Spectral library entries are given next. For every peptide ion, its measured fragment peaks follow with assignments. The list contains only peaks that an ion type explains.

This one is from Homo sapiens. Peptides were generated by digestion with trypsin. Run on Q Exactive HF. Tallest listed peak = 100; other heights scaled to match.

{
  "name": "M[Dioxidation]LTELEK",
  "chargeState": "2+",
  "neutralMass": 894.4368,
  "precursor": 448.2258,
  "msms": [[74.061, 1, "imm T"], [84.045, 3, "imm E-H2O"], [84.081, 9, "imm K-NH3"], [86.097, 32, "imm L/I"], [102.055, 5, "imm E"], [129.102, 14, "y1-H2O"], [130.086, 7, "y1-NH3"], [136.042, 4, "a1"], [147.113, 12, "y1"], [187.143, 1, "int LT-CO"], [215.139, 3, "int LT"], [231.098, 7, "int TE"], [243.133, 4, "int EL"], [249.126, 100, "a2"], [258.145, 7, "y2-H2O"], [276.155, 9, "y2"], [277.122, 10, "b2"], [326.173, 1, "int LTE-H2O"], [344.180, 4, "int LTE"], [360.156, 2, "b3-H2O"], [378.168, 2, "b3"], [389.239, 10, "y3"], [439.217, 2, "parent-H2O²⁺"], [473.224, 3, "int TELE"], [489.198, 2, "b4-H2O"], [500.269, 2, "y4-H2O"], [518.283, 5, "y4"], [601.318, 2, "y5-H2O"], [619.328, 30, "y5"], [732.412, 2, "y6"]]
}
Confidence: 0.90